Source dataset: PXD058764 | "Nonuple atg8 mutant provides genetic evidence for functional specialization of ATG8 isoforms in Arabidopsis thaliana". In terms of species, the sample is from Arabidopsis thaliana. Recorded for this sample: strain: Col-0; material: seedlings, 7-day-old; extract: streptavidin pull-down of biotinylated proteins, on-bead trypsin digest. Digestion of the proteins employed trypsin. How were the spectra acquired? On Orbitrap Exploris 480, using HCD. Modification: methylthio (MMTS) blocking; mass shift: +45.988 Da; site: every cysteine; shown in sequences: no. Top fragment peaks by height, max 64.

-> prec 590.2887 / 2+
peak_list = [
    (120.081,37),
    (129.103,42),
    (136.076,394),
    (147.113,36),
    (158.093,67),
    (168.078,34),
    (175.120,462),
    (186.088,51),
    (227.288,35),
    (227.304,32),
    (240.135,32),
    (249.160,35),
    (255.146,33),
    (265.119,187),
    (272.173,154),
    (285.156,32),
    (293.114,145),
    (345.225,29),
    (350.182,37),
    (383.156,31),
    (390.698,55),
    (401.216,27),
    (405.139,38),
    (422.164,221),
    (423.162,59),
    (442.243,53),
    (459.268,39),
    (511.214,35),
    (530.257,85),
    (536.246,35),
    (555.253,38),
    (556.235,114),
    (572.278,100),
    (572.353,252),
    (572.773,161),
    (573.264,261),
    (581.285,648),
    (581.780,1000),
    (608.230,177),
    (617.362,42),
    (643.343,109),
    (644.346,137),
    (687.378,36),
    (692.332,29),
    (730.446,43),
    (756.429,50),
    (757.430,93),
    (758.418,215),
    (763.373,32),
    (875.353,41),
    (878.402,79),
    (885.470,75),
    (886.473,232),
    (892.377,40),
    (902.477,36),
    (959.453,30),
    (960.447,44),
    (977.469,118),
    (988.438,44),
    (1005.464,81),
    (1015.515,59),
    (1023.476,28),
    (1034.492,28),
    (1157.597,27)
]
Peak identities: 175.12: y1, 345.23: y3, 459.27: y4, 572.35: y5, 687.38: y6, 758.42: y7, 186.09: b2, 285.16: b3, 422.16: b4, 608.23: b6, 892.38: b9, 1005.46: b10, 442.24: y4-NH3, 878.40: y8-NH3, 977.47: y9-NH3, 1034.49: y10-NH3, 168.08: b2-H2O, 405.14: b4-NH3, 875.35: b9-NH3, 988.44: b10-NH3, 158.09: a2, 581.29: parent-H2O²⁺, 581.78: parent-NH3²⁺
Proposed sequence: QGVDADINGLR with a sodium ion in place of a proton (+21.982 Da); the site is not settled 90%
From protein: Keratin, type I cytoskeletal 9 (KRT9, P35527)
Residues: 251-261
Taxon: Homo sapiens